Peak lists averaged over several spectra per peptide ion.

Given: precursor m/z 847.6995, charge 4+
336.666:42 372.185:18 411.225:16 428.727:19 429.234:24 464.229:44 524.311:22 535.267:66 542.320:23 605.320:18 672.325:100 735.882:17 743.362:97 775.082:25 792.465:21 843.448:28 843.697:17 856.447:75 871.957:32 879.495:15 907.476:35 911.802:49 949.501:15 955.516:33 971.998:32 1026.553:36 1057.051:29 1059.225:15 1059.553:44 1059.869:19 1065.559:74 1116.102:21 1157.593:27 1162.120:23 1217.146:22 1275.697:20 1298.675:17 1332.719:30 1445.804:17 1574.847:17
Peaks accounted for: 464.229 [y4], 535.267 [y5 +A], 672.325 [y6 +H], 336.666 [y6^2], 743.362 [y7 +A], 372.185 [y7^2], 856.447 [y8 +L], 428.727 [y8^2], 955.516 [y9 +V], 1026.553 [y10 +A], 1157.593 [y11 +M], 735.882 [y14^2 +AEL], 843.448 [y16^2 +SK], 871.957 [y17^2 +G], 907.476 [y18^2 +A], 605.320 [y18^3], 971.998 [y19^2 +E], 1057.051 [y21^2 +GL], 1162.120 [y23^2 +PL], 775.082 [y23^3], 1298.675 [y26^2 +SGE], 911.802 [y27^3 +H], 949.501 [y28^3 +I], 1059.225 [y31^3 +ESL], 429.234 [b4], 542.320 [b5 +L], 792.465 [b7 +IH], 879.495 [b8 +S], 1065.559 [b10 +GE], 1275.697 [b12 +PL], 1332.719 [b13 +G], 1445.804 [b14 +L], 1574.847 [b15 +E], 1059.553 [b21^2], 1116.102 [b22^2 +L], 1217.146 [b24^2 +MA], 411.225 [b4-18], 524.311 [b5-18]
Top candidate: VIESLIHSGEPLGLEAGSKAELMAVLAHAGMTR (confidence 0.99)
Explained intensity: 97%
From protein: Biosynthetic arginine decarboxylase (speA, P21170)
Position in protein: 134-166
Taxon: Escherichia coli
Order taken from the database: V1-I2, E3-S4, G9-E10, P11-L12, S18-K19, A20-E21, G30-R33

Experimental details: The sample was taken from Escherichia coli. Ions fragmented via HCD.